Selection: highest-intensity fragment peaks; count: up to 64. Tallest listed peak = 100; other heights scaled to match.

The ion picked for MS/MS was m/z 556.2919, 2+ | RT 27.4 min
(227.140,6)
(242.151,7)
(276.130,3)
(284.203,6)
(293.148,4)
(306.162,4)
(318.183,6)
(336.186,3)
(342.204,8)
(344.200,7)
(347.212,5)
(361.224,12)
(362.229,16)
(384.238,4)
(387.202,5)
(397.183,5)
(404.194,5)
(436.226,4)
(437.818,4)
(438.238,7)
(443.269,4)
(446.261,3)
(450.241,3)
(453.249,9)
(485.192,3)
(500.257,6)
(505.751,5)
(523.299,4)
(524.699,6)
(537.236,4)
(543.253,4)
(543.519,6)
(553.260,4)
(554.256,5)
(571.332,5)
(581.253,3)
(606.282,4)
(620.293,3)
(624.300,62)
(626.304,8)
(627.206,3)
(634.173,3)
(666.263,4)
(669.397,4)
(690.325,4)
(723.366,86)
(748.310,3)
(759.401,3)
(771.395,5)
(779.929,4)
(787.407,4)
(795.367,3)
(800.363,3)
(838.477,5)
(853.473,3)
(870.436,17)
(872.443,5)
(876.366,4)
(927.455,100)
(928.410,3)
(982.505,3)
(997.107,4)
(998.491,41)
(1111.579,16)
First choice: LAGFVADGAYK (confident)
Modified residues: none
Precursor mass error: -1.5 ppm
Explained intensity: 59%
Backbone bonds with an ion: 7 of 10
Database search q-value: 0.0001
Protein match: DUF2975 domain-containing protein (CCNA_03380, A0A0H3CBG0)
Species: Caulobacter vibrioides
Fragment annotation:
b(3): 242.151
y(2)-17: 293.148
FVA internal: 318.183
y(4): 438.238
y(5): 553.260
y(6)-18: 606.282
y(6): 624.300
y(7): 723.366
y(8): 870.436
y(9): 927.455
y(10): 998.491
prec: 1111.579

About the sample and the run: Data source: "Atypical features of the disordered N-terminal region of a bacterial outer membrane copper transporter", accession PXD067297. Taxonomy: Caulobacter vibrioides NA1000. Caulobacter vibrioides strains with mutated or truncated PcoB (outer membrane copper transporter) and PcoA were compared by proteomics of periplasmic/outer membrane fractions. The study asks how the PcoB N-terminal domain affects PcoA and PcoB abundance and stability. Sample conditions: strain: NA1000; medium: PYE. Enzyme: trypsin. Acquisition instrument: timsTOF Pro.